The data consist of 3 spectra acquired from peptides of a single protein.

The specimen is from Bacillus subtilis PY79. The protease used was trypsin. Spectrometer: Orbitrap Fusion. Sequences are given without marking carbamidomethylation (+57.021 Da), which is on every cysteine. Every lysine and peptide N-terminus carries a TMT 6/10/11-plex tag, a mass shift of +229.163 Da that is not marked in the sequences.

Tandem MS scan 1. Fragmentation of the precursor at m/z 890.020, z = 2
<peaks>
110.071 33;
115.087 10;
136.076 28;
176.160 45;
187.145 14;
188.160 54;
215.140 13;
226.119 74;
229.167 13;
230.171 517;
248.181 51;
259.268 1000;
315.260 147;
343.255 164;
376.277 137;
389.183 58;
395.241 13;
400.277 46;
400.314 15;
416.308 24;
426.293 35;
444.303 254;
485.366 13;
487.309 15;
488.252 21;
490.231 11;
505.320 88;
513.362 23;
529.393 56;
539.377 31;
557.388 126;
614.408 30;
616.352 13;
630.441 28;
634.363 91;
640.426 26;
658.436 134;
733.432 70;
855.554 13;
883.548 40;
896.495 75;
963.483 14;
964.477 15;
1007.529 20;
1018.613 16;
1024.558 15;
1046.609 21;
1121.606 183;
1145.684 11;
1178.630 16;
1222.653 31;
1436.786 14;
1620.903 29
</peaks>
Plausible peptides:
* ITITPQYVEEK	0.99
Interpreted peaks: 376.277 is y1 +K, 505.320 is y2 +E, 634.363 is y3 +E, 733.432 is y4 +V, 896.495 is y5 +Y, 1024.558 is y6 +Q, 1121.606 is y7 +P, 1222.653 is y8 +T, 1436.786 is y10 +TI, 343.255 is b1 +I, 444.303 is b2 +T, 557.388 is b3 +I, 658.436 is b4 +T, 883.548 is b6 +PQ, 1046.609 is b7 +Y, 1145.684 is b8 +V, 487.309 is y2-H2O, 616.352 is y3-H2O, 1007.529 is y6-NH3, 426.293 is b2-H2O, 539.377 is b3-H2O, 640.426 is b4-H2O, 315.260 is a1, 416.308 is a2, 529.393 is a3, 630.441 is a4, 855.554 is a6, 1018.613 is a7, 187.145 is int(TI-CO), 215.140 is int(TI), 226.119 is int(PQ), 389.183 is int(PQY), 488.252 is int(PQYV), 490.231 is int(TPQY), 136.076 is imm(Y), 230.171 is intact tag

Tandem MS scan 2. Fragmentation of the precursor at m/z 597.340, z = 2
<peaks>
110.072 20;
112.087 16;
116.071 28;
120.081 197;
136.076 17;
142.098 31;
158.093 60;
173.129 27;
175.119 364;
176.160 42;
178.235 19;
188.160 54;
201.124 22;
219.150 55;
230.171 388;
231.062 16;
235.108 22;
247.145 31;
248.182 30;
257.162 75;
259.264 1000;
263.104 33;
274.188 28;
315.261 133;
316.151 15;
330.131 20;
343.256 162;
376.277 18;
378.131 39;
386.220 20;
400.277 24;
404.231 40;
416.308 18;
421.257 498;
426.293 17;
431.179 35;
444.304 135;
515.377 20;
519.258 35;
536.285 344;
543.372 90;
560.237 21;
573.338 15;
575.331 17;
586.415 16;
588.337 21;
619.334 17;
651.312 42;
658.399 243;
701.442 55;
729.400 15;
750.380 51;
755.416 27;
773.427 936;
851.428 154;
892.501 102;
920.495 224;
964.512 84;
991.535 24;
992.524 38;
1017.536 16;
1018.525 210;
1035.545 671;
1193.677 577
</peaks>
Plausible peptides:
* LTVDDFVR	0.99
Interpreted peaks: 175.119 is y1 +R, 274.188 is y2 +V, 421.257 is y3 +F, 536.285 is y4 +D, 651.312 is y5 +D, 750.380 is y6 +V, 851.428 is y7 +T, 343.256 is b1 +L, 444.304 is b2 +T, 543.372 is b3 +V, 658.399 is b4 +D, 773.427 is b5 +D, 920.495 is b6 +F, 158.093 is y1-NH3, 257.162 is y2-NH3, 404.231 is y3-NH3, 519.258 is y4-NH3, 426.293 is b2-H2O, 755.416 is b5-H2O, 315.261 is a1, 416.308 is a2, 515.377 is a3, 892.501 is a6, 588.337 is p-H2O++, 1193.677 is p, 173.129 is int(TV-CO), 201.124 is int(TV), 219.150 is int(FV-CO), 231.062 is int(DD), 235.108 is int(DF-CO), 247.145 is int(FV), 263.104 is int(DF), 316.151 is int(TVD), 330.131 is int(VDD), 378.131 is int(DDF), 431.179 is int(TVDD), 112.087 is imm(R-NH3), 120.081 is imm(F), 230.171 is intact tag

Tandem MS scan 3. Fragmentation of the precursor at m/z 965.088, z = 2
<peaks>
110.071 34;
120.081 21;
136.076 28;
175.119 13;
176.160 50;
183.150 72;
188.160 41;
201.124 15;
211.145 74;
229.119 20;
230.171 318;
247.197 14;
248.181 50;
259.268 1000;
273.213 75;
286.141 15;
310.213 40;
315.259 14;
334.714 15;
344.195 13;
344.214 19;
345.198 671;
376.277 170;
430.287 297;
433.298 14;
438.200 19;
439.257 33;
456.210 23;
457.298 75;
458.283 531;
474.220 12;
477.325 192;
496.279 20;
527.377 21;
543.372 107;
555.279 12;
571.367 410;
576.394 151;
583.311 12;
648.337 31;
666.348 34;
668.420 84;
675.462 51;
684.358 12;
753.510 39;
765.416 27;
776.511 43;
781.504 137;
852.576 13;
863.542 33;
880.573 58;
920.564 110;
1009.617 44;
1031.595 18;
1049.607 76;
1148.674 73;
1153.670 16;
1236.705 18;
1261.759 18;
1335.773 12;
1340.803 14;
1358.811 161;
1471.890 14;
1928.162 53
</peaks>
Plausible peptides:
* DILPIVEGSTVVTK	0.99
Interpreted peaks: 376.277 is y1 +K, 477.325 is y2 +T, 576.394 is y3 +V, 675.462 is y4 +V, 776.511 is y5 +T, 863.542 is y6 +S, 920.564 is y7 +G, 1049.607 is y8 +E, 1148.674 is y9 +V, 1261.759 is y10 +I, 1358.811 is y11 +P, 1471.890 is y12 +L, 345.198 is b1 +D, 458.283 is b2 +I, 571.367 is b3 +L, 668.420 is b4 +P, 781.504 is b5 +I, 880.573 is b6 +V, 1009.617 is b7 +E, 1153.670 is b9 +GS, 1031.595 is y8-H2O, 1340.803 is y11-H2O, 1236.705 is b10-H2O, 1335.773 is b11-H2O, 430.287 is a2, 543.372 is a3, 753.510 is a5, 852.576 is a6, 183.150 is int(LP-CO), 201.124 is int(TV), 211.145 is int(LP), 229.119 is int(VE), 286.141 is int(VEG), 310.213 is int(PIV), 439.257 is int(PIVE), 496.279 is int(PIVEG), 583.311 is int(PIVEGS), 230.171 is intact tag

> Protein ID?
ATP-dependent protease ATPase subunit ClpY (clpY, P39778).

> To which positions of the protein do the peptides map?
DILPIVEGSTVVTK (304-317), LTVDDFVR (359-366), ITITPQYVEEK (442-452).

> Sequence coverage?
Coverage: 33 of 467 residues, 7%.